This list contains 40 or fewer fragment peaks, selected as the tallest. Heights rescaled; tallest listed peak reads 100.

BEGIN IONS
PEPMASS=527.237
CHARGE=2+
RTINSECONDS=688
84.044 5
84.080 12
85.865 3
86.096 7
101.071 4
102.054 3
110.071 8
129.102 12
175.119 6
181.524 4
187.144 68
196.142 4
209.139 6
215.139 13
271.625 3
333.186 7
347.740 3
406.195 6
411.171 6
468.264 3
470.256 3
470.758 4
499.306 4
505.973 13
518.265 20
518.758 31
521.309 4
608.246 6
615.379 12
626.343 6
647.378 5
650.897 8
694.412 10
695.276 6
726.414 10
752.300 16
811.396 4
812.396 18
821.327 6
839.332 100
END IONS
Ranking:
  TLSGSC(+57.02)DSAR [99%]
Modifications: carbamidomethylation on C6
Share of listed intensity explained: 50%
Backbone bonds with an ion: 6 of 9
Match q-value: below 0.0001
Protein's organism: Toxoplasma gondii
Order not shown by the fragments: T1-L2, C6-D7, S8-A9
Fragment matches:
* 86.096 = imm(L/I)
* 175.119 = y1
* 187.144 = a2
* 215.139 = b2
* 333.186 = y3
* 608.246 = y5
* 695.276 = y6
* 752.300 = y7
* 821.327 = y8-H2O
* 839.332 = y8

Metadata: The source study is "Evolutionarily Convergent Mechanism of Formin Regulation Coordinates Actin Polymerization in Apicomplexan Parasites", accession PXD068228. Sample origin: Toxoplasma gondii ME49. The sample: strain: ME49; extract: in-gel tryptic digest. The proteins were cleaved with trypsin. Data acquired on Orbitrap Eclipse.